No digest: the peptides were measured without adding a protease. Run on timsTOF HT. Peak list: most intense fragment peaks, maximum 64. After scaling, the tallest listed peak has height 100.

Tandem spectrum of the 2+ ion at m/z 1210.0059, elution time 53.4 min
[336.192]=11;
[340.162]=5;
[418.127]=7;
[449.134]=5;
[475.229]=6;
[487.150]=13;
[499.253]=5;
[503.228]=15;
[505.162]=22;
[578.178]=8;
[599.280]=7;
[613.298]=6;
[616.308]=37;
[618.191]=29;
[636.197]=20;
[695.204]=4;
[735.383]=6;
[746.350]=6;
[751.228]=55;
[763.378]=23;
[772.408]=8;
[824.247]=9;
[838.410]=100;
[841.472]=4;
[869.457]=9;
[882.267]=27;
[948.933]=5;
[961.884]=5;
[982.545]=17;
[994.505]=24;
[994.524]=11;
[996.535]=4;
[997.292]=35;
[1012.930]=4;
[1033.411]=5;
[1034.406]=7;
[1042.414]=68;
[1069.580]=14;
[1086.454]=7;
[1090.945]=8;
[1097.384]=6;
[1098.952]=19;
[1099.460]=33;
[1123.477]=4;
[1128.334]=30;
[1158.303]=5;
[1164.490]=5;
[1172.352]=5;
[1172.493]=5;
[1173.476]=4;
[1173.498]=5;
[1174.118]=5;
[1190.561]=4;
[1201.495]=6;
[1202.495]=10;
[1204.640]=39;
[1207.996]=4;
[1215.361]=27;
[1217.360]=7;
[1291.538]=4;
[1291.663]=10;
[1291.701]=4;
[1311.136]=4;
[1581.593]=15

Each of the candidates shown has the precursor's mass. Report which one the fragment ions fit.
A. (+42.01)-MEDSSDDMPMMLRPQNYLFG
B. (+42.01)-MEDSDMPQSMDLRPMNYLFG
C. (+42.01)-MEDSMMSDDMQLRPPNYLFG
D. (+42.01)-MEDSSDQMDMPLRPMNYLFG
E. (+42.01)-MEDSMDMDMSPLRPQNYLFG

Option E, (+42.01)-MEDSMDMDMSPLRPQNYLFG.

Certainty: 0.99
What each peak is: [(336.192, "y3"), (340.162, "int PQN"), (418.127, "b3"), (449.134, "int DSMD"), (487.150, "b4-H2O"), (499.253, "y4"), (505.162, "b4"), (613.298, "y5"), (616.308, "int PQNYL"), (618.191, "b5-H2O"), (636.197, "b5"), (751.228, "b6"), (763.378, "int PQNYLF"), (838.410, "y7"), (882.267, "b7"), (948.933, "y16-H2O(2+)"), (994.505, "y8"), (997.292, "b8"), (1033.411, "b17-H2O(2+)"), (1042.414, "b17(2+)"), (1098.952, "b18(2+)"), (1099.460, "b18(2+) 13C"), (1123.477, "y19(2+)"), (1128.334, "b9"), (1172.493, "b19(2+)"), (1201.495, "precursor-NH3(2+)"), (1204.640, "y10"), (1215.361, "b10"), (1291.663, "y11"), (1581.593, "b13")]